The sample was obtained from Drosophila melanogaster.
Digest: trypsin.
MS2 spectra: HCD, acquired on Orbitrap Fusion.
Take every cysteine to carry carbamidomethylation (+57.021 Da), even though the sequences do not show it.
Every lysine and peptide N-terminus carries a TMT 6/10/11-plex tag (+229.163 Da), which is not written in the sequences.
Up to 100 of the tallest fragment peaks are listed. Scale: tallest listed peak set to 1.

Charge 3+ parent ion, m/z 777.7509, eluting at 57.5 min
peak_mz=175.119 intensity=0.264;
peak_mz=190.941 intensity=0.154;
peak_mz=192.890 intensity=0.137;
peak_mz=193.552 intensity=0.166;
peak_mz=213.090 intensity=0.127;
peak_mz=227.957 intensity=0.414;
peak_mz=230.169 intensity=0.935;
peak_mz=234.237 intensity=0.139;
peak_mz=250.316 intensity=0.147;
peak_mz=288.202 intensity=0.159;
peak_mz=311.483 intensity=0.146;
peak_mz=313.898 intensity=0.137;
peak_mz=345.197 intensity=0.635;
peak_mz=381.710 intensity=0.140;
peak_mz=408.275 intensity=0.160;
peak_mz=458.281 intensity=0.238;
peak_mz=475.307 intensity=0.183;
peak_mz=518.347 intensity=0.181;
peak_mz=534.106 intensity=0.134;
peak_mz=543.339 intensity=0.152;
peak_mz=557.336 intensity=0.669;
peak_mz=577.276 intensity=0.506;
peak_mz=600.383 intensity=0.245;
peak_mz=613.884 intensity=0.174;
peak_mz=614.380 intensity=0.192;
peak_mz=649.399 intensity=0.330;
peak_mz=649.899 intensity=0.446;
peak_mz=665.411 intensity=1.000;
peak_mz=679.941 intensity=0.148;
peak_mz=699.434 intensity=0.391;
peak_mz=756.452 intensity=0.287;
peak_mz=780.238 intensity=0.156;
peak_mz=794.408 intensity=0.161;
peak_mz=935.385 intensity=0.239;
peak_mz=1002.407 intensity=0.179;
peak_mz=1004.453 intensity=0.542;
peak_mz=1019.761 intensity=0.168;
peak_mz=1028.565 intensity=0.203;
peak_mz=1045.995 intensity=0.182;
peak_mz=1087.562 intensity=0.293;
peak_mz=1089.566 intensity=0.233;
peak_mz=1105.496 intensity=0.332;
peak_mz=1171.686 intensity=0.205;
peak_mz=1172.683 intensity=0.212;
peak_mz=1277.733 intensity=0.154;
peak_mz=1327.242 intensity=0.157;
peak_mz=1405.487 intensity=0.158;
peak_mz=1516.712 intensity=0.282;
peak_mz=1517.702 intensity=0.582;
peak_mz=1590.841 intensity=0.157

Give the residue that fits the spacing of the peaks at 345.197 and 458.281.
The gap comes to 113.084. The residue that fits is leucine or isoleucine (L/I), residue mass 113.084.

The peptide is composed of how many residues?
The peptide has 16 residues.

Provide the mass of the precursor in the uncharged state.
Neutral mass: 2330.231 Da; formula: (m/z − 1.00728) × 3.

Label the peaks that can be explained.
m/z 175.12: y1 +R
m/z 288.20: y2 +L
m/z 577.28: y4 +CE
m/z 935.39: y7 +NED
m/z 1105.50: y9 +AV
m/z 1516.71: y13
m/z 345.20: b1 +D
m/z 458.28: b2 +L
m/z 408.28: b3^2+ +K
m/z 557.34: b6^2+ +PSN
m/z 613.88: b7^2+ +I
m/z 649.40: b8^2+ +A
m/z 230.17: cleaved tag
m/z 614.38: b7^2+ 13C
m/z 649.90: b8^2+ 13C

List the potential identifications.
{"DLKPSNIAVNEDCELR": "99%"}

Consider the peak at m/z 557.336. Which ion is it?
The peak at m/z 557.336 is assigned to b6^2+, which represents the first 6 residues (DLKPSN), charge 2+.

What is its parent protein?
Mitogen-activated protein kinase p38a (p38a, O62618), residues 154 to 169 (not unique: other genes encoding it, 1).